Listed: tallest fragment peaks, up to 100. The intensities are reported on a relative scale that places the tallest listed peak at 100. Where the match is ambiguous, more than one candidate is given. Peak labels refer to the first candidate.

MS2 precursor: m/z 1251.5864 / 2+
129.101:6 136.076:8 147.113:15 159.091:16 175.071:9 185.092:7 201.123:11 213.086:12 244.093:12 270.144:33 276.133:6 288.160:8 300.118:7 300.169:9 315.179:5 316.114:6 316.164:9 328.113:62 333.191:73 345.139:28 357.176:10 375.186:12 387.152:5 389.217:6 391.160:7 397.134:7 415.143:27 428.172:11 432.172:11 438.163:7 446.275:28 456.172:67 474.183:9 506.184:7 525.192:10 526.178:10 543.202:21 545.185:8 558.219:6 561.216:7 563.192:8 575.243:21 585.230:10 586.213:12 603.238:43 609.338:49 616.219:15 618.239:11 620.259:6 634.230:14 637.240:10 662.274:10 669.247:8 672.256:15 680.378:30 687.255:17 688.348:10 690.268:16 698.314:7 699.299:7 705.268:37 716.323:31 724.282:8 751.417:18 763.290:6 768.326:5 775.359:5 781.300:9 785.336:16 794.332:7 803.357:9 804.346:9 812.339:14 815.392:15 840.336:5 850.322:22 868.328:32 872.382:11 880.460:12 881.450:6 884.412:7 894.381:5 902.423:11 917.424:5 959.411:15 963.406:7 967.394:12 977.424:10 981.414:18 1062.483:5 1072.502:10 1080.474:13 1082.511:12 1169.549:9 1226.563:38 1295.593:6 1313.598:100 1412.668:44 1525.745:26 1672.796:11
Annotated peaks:
mz,ion
147.11,y1 +K
333.19,y2 +W
446.28,y3 +I
609.34,y4 +Y
680.38,y5 +A
751.42,y6 +A
880.46,y7 +E
1082.51,y9 +SD
1169.55,y10 +S
1226.56,y11 +G
1313.60,y12 +S
1412.67,y13 +V
1525.75,y14 +L
175.07,b2 +SS
375.19,b4 +LS
977.42,b9
129.10,y1-H2O
315.18,y2-H2O
316.16,y2-NH3
1295.59,y12-H2O
270.14,b3-H2O
357.18,b4-H2O
812.34,b8-H2O
959.41,b9-H2O
1072.50,b10-H2O
185.09,internal-SP
201.12,internal-SL
213.09,internal-PD
244.09,internal-DQ
276.13,internal-QF
300.12,internal-SPD
300.17,internal-IW
316.11,internal-DEA
328.11,internal-PDD
387.15,internal-DEAA
389.22,internal-QFL
391.16,internal-DQF
415.14,internal-SPDD
456.17,internal-PDDQ
506.18,internal-DDQF
603.24,internal-PDDQF
716.32,internal-PDDQFL
136.08,Y immonium
159.09,W immonium
Possible identities:
#1 SSLSPDDQFLVSGSSDEAAYIWK, uncertain, 50%
#2 SSISPDDQFLVSGSSDEAAYIWK, uncertain, 50%
Leucine and isoleucine cannot be told apart here.

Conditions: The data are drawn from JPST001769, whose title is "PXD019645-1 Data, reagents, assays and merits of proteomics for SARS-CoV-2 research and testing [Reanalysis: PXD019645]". The digest was prepared with trypsin. Instrument | Orbitrap Fusion Lumos.